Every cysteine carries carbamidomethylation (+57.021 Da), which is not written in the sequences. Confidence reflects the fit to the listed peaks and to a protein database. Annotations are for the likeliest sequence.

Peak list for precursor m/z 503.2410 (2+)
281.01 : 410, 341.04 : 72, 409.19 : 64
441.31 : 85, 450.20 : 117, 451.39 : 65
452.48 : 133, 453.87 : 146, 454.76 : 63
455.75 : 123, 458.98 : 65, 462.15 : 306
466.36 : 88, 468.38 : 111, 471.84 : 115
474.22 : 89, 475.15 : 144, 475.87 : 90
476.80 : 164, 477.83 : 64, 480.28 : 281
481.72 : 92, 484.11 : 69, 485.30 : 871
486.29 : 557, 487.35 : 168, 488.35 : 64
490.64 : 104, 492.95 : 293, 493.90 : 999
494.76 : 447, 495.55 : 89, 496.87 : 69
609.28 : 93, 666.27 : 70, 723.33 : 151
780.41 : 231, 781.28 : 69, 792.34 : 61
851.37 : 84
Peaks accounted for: 493.90 (parent-H2O(2+)); 609.28 (y6); 666.27 (y7); 723.33 (y8); 780.41 (y9); 781.28 (y9 M+1); 851.37 (y10)
Best match: GPAGGGGGSNFK
Conf.: 0.99
Competing matches: none
Mods: none | Elemental formula: C42H64N14O15 | Monoisotopic mass: 1004.4676 Da | Intensity explained: 23% | Measured neutral mass: 1004.467 Da

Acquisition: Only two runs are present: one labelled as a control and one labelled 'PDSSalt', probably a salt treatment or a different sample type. Digest: trypsin. Note that fragmentation was by CID. Fragments were measured at unit resolution, so match them within 0.5 m/z.